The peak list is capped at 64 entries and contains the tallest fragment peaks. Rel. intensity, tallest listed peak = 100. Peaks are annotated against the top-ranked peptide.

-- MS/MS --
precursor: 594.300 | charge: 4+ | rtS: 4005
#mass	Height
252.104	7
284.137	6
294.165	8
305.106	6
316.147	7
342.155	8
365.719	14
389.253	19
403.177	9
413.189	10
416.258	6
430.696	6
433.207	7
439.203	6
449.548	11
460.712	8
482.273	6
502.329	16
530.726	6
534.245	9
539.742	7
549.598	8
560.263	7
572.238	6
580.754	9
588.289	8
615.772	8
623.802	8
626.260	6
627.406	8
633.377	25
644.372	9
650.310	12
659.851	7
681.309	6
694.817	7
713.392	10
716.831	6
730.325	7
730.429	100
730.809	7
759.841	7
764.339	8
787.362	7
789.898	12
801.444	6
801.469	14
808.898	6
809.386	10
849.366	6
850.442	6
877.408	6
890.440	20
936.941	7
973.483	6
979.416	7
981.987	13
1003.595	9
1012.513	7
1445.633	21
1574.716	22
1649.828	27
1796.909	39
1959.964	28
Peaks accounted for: 342.155 is internal GHF | 365.719 is y6++ | 389.253 is y3+ | 502.329 is y4+ | 560.263 is b5-H2O+ | 633.377 is y5+ | 713.392 is y6-NH3+ | 730.429 is y6+ | 787.362 is b14++ | 789.898 is y14++ | 801.469 is y7+ | 890.440 is y16-NH3++ | 936.941 is b17++ | 1012.513 is y9-NH3+ | 1649.828 is y15+ | 1796.909 is y16+ | 1959.964 is y17+
Call: VSDIYFAGHFHANNAPMILTR - highly likely
Modified residues: none | Monoisotopic mass: 2373.1688 Da | Share of listed intensity explained: 49% | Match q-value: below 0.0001 | Taxon: Flavobacterium johnsoniae | Measured neutral mass: 2373.171 Da

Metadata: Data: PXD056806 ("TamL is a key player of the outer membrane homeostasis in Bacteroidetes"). Species: Flavobacterium johnsoniae. Experimental condition: medium: CYE medium. The digesting enzyme was trypsin. What were the spectra measured on? timsTOF Pro.